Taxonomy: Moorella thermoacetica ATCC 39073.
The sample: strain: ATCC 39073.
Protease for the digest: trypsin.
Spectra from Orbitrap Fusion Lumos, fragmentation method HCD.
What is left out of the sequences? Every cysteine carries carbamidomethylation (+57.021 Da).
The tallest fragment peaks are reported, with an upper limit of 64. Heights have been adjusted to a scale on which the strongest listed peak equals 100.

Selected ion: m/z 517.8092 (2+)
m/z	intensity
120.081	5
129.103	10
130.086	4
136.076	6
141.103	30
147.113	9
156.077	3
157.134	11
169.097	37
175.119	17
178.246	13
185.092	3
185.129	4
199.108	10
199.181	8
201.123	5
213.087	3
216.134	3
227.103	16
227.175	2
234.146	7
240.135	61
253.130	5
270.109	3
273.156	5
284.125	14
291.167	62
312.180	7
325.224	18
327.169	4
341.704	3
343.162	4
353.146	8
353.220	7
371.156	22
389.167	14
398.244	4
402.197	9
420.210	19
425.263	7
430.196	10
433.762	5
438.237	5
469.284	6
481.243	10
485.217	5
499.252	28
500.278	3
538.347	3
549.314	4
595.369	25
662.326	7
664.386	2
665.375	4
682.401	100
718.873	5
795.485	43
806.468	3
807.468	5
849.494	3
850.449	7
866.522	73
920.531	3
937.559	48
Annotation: {"175.12": "y1 +R", "312.18": "y2 +H", "425.26": "y3 +L", "538.35": "y4 +L", "595.37": "y5 +G", "682.40": "y6 +S", "341.70": "y6++", "795.49": "y7 +I", "398.24": "y7++", "866.52": "y8 +A", "433.76": "y8++", "937.56": "y9 +A", "469.28": "y9++", "169.10": "b2 +PA", "240.14": "b3 +A", "353.22": "b4 +I", "664.39": "y6-H2O", "665.38": "y6-NH3", "849.49": "y8-NH3", "920.53": "y9-NH3", "141.10": "a2", "325.22": "a4", "157.13": "internal AI-CO", "185.13": "internal AI", "199.18": "internal LL-CO", "201.12": "internal IS", "227.18": "internal LL"}
Best hit: PAAISGLLHR
Estimated probability: 0.99
Competing matches: none close
Modified residues: none; Elemental formula: C46H79N15O12; Calculated mass: 1033.6033 Da; Share of listed intensity explained: 60%; Bond coverage: 9 of 9; Stretches of unproven order: none